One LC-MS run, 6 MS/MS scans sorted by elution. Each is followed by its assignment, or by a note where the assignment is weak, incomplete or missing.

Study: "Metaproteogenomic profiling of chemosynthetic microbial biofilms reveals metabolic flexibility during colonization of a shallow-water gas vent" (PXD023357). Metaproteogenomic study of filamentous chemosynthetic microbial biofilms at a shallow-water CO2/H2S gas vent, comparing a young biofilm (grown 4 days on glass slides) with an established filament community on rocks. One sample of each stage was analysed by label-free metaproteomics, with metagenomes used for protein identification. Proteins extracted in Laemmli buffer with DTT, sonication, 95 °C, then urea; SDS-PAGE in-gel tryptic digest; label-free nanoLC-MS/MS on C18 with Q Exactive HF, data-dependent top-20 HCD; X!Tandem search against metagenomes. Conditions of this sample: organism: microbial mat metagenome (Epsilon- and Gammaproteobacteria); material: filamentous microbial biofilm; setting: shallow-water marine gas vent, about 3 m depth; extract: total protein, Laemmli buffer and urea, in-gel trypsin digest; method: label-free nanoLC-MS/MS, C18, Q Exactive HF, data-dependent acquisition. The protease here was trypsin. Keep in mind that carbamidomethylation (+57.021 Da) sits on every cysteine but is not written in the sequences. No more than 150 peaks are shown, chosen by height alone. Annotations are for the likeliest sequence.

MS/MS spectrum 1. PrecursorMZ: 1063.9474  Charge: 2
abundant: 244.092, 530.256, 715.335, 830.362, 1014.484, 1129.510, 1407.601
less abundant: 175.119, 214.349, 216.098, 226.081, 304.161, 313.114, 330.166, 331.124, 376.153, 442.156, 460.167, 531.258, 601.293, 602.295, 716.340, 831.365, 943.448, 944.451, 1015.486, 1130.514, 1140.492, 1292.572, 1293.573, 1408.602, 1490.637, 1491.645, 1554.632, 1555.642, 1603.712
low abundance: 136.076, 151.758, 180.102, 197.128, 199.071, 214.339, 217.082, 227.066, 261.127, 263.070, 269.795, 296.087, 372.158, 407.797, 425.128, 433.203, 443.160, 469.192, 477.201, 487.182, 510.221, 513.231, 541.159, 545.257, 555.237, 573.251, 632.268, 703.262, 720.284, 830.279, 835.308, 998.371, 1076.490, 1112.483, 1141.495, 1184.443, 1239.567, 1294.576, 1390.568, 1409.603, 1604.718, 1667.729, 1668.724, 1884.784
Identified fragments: no ion series assigned
Match: no peptide assigned

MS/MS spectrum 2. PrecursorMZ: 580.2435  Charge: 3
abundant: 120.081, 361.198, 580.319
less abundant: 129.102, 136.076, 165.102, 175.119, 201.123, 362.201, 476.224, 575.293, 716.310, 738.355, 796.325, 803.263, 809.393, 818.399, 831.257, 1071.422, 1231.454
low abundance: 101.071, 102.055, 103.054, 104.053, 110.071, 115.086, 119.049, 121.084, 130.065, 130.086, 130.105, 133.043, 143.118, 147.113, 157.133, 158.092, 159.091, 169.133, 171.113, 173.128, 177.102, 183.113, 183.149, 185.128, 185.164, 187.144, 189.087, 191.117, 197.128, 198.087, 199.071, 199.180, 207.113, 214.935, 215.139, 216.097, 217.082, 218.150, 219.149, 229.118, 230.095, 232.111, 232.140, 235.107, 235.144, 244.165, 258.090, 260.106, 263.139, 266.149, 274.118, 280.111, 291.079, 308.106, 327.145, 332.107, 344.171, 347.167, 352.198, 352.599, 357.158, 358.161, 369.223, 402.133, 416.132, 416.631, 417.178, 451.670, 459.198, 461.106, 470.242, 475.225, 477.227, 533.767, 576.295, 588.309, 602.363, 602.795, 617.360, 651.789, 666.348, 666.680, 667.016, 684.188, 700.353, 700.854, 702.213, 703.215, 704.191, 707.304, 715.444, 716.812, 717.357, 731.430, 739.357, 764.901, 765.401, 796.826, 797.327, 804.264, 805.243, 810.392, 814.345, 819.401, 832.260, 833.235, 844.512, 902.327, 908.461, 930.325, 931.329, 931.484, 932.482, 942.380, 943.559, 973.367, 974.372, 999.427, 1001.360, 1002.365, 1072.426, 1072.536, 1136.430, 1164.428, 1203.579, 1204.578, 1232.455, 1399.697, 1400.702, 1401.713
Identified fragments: imm. E 102.055 | imm. F 120.081 | imm. F iso1 121.084 | imm. C(cam) 133.043 | imm. Y 136.076 | internal-VA-CO 143.118 | y1-NH3 158.092 | imm. W 159.091 | internal-VA 171.113 | y1 175.119 | internal-EV-CO 201.123 | internal-AY-CO 207.113 | internal-EV 229.118 | internal-AY 235.107 | internal-YV-CO 235.144 | internal-YV 263.139 | a2 280.111 | b2 308.106 | y2-NH3 344.171 | y2 361.198 | y2 iso1 362.201 | y3-NH3 459.198 | y3 476.224 | y3 iso1 477.227 | y4 575.293 | y4 iso1 576.295 | y10²⁺ 651.789 | b5 702.213 | b5 iso1 703.215 | y11-H2O²⁺ 707.304 | y11²⁺ 716.310 | y11²⁺ iso1 716.812 | y5 738.355 | y5 iso1 739.357 | y12²⁺ 796.325 | y12²⁺ iso1 796.826 | y12²⁺ iso2 797.327 | a6 803.263 | a6 iso1 804.264 | y6 809.393 | y6 iso1 810.392 | b6 831.257 | b6 iso1 832.260 | a7 902.327 | y7 908.461 | b7 930.325 | b7 iso1 931.329 | a8 973.367 | a8 iso1 974.372 | b8 1001.360 | b8 iso1 1002.365 | a9 1136.430 | b9 1164.428
Match: FCEENEVAYVDWR plus a sodium ion in place of a proton (+21.982 Da), site not determined
Reliability: highly likely, 90%

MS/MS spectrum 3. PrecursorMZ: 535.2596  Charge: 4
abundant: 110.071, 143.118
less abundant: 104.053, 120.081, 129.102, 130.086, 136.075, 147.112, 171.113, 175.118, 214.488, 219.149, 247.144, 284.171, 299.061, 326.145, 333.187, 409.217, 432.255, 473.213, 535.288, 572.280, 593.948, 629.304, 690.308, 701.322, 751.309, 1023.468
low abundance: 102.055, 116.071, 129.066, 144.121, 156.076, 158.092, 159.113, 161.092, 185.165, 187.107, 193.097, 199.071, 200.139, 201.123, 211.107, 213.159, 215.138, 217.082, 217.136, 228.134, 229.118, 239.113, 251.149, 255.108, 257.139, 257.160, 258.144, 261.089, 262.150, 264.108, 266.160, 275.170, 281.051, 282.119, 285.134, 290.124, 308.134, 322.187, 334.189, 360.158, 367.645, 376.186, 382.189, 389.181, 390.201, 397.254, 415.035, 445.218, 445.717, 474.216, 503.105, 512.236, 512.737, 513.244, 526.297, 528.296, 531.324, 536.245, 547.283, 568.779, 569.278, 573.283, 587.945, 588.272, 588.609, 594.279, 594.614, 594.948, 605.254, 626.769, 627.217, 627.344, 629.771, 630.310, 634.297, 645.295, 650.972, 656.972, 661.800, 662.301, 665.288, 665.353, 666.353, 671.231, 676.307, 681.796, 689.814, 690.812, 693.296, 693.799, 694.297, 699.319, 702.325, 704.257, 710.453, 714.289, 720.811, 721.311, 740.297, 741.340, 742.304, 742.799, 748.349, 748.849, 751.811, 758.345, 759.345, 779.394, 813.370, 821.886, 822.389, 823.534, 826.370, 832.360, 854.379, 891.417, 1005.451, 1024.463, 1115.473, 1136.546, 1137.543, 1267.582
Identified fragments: no ion series assigned
Match: none found

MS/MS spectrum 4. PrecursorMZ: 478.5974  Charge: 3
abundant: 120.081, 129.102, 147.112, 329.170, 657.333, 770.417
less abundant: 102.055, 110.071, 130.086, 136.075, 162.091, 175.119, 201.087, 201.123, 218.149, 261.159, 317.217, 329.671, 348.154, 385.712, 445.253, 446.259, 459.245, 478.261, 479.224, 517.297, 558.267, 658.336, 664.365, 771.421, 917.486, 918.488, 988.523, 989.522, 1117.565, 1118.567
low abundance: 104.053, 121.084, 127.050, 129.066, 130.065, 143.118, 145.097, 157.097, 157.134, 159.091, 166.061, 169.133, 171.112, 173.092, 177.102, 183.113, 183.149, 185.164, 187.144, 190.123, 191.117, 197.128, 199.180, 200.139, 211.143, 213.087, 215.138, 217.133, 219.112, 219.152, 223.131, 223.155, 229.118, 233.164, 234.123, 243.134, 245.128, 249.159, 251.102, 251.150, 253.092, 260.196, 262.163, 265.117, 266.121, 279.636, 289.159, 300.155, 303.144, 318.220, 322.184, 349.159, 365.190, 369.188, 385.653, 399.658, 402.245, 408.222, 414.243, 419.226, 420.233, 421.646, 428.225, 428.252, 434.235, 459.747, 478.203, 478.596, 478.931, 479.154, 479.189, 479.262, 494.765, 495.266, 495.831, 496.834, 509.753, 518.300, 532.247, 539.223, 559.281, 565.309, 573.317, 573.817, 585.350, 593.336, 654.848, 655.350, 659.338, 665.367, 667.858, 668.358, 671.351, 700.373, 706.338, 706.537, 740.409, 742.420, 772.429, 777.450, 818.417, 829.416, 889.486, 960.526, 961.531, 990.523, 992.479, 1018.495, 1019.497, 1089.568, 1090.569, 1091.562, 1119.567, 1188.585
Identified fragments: imm. E 102.055 | imm. F 120.081 | imm. F iso1 121.084 | y1-H2O 129.102 | y1-NH3 130.086 | imm. Y 136.075 | internal-VA-CO 143.118 | y1 147.112 | internal-VA 171.112 | internal-AE-CO 173.092 | internal-FA-CO 191.117 | y2-H2O 200.139 | internal-AE 201.087 | y2-NH3 201.123 | internal-PD 213.087 | y2 218.149 | internal-FA 219.112 | y2 iso1 219.152 | b3²⁺ 223.131 | internal-DL 229.118 | a2 261.159 | a2 iso1 262.163 | internal-AEV 300.155 | y3 317.217 | y3 iso1 318.220 | b5²⁺ 329.170 | b5²⁺ iso1 329.671 | internal-FAE 348.154 | internal-FAE iso1 349.159 | internal-RPD 369.188 | b6²⁺ 385.712 | b3-NH3 428.225 | y4-H2O 428.252 | b3 445.253 | y4 446.259 | b7²⁺ 459.245 | b7²⁺ iso1 459.747 | parent³⁺ 478.596 | parent³⁺ iso1 478.931 | b8²⁺ 494.765 | y9²⁺ 495.266 | y5 517.297 | y5 iso1 518.300 | internal-YRPD 532.247 | b9²⁺ 559.281 | y10²⁺ 573.317 | y10²⁺ iso1 573.817 | y11²⁺ 654.848 | y11²⁺ iso1 655.350 | b5 657.333 | b5 iso1 658.336 | b5 iso2 659.338 | y6 664.365 | y6 iso1 665.367 | a6 742.420 | b6 770.417 | b6 iso1 771.421 | b6 iso2 772.429 | y7 777.450 | a7 889.486 | b7 917.486 | b7 iso1 918.488 | a8 960.526 | a8 iso1 961.531 | b8 988.523 | b8 iso1 989.522 | b8 iso2 990.523 | a9 1089.568 | a9 iso1 1090.569 | b9 1117.565 | b9 iso1 1118.567 | b9 iso2 1119.567
Match: (+26)-VYRPDLFAEVAK
Reliability: highly likely, 85%
Modified residues: an acetaldehyde adduct on the N-terminus
Share of listed intensity explained: 78%
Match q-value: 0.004

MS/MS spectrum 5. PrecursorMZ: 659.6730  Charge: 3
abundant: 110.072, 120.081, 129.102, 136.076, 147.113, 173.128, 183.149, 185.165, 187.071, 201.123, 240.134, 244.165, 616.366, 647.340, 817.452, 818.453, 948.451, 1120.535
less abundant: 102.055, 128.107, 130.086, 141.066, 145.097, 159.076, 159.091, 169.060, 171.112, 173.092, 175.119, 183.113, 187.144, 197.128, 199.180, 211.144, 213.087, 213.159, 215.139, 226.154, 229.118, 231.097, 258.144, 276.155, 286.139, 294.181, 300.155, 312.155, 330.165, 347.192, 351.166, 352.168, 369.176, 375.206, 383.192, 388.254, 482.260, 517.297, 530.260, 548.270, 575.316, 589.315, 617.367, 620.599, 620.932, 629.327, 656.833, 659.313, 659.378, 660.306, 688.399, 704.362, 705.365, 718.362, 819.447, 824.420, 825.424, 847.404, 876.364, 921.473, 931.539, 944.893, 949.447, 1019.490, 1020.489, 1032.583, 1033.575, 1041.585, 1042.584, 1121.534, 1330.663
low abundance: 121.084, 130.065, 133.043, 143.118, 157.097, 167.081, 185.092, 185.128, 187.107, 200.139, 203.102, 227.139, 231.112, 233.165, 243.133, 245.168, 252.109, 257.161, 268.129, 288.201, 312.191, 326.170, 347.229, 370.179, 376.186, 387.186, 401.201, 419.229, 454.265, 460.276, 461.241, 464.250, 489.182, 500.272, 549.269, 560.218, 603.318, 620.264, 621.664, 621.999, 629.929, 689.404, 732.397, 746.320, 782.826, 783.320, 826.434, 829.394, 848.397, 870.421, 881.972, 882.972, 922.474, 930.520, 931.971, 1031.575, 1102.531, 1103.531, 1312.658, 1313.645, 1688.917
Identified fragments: no ion series assigned
Match: unidentified

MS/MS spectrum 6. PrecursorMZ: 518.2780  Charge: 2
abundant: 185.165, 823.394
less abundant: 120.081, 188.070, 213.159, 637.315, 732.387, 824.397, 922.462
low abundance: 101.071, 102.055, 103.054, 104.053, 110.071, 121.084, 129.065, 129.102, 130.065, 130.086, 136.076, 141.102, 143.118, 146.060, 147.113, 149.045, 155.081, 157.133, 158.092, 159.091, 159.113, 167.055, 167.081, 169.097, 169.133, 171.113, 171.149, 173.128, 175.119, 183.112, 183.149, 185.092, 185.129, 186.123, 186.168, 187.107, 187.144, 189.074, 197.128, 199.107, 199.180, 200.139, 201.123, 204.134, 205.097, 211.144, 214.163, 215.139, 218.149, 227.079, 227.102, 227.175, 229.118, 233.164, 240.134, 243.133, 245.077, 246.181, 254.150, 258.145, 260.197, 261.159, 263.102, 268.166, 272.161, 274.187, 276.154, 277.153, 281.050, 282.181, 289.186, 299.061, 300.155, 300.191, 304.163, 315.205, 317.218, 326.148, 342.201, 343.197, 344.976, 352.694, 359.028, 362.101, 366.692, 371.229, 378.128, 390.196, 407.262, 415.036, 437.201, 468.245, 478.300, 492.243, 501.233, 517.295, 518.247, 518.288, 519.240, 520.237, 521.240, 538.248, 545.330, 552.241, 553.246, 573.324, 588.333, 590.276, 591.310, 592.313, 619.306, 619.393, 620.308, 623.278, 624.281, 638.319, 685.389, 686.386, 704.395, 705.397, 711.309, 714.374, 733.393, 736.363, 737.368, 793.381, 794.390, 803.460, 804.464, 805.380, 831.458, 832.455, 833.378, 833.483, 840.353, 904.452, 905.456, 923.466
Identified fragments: internal-AP-CO 141.102 | internal-LA-CO 157.133 | imm. W 159.091 | internal-VS-CO 159.113 | internal-AP 169.097 | internal-SL-CO 173.128 | internal-SL-H2O 183.112 | internal-LA 185.129 | a2 185.165 | a2 iso1 186.168 | internal-VS 187.107 | internal-SL 201.123 | y1 205.097 | b2 213.159 | b2 iso1 214.163 | internal-SLA-H2O 254.150 | internal-SLA 272.161 | b3-H2O 282.181 | b3 300.191 | y2 304.163 | internal-VSLA 371.229 | y4 552.241 | y4 iso1 553.246 | y5 623.278 | y5 iso1 624.281 | a7 704.395 | a7 iso1 705.397 | b7-H2O 714.374 | b7 732.387 | b7 iso1 733.393 | y6 736.363 | y6 iso1 737.368 | a8 803.460 | a8 iso1 804.464 | y7-H2O 805.380 | y7 823.394 | y7 iso1 824.397 | b8 831.458 | b8 iso1 832.455 | y8-H2O 904.452 | y8-H2O iso1 905.456 | y8 922.462 | y8 iso1 923.466
Match: IVSLAPEVW with a sodium ion in place of a proton (+21.982 Da); the site is not settled
Reliability: highly likely, 90%